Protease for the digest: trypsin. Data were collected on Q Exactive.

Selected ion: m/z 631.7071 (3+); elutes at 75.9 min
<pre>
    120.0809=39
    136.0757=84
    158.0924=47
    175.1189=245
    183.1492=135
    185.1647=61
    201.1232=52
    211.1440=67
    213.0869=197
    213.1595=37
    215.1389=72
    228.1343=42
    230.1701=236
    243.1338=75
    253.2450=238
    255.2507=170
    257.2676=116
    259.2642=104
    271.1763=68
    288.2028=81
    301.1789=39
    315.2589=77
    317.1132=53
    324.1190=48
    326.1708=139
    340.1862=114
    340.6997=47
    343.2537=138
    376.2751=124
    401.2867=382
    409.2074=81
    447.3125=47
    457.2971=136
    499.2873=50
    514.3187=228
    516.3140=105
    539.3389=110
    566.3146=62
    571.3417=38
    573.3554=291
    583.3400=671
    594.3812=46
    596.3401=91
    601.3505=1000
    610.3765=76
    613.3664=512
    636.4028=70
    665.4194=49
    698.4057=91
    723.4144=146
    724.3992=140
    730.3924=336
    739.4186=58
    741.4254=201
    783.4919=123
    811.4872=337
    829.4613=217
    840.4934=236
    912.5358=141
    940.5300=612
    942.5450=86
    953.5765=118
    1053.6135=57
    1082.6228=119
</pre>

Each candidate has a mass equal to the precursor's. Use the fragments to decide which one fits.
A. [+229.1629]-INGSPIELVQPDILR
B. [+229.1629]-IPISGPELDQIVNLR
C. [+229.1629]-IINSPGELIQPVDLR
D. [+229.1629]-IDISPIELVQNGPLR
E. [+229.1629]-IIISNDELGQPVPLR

A, [+229.1629]-INGSPIELVQPDILR. Looking at matched b and y ions, we get 17 for A, 3 for B, 9 for C, 3 for D and 3 for E.

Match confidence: secure
Fragment ions:
175.1189 → y1+
288.2028 → y2+
401.2867 → y3+
516.3140 → y4+
613.3664 → y5+
741.4254 → y6+
840.4934 → y7+
953.5765 → y8+
1082.6228 → y9+
343.2537 → b1+
457.2971 → b2+
514.3187 → b3+
601.3505 → b4+
698.4057 → b5+
811.4872 → b6+
940.5300 → b7+
1053.6135 → b8+
158.0924 → y1-NH3+
271.1763 → y2-NH3+
499.2873 → y4-NH3+
596.3401 → y5-NH3+
723.4144 → y6-H2O+
724.3992 → y6-NH3+
583.3400 → b4-H2O+
315.2589 → a1+
573.3554 → a4+
783.4919 → a6+
912.5358 → a7+
183.1492 → int(PI-CO)
185.1647 → int(LV-CO)
211.1440 → int(PI)
213.0869 → int(PD)
213.1595 → int(LV)
215.1389 → int(IE-CO)
228.1343 → int(VQ)
243.1338 → int(IE)
326.1708 → int(PDI)
340.1862 → int(PIE)
230.1701 → intact tag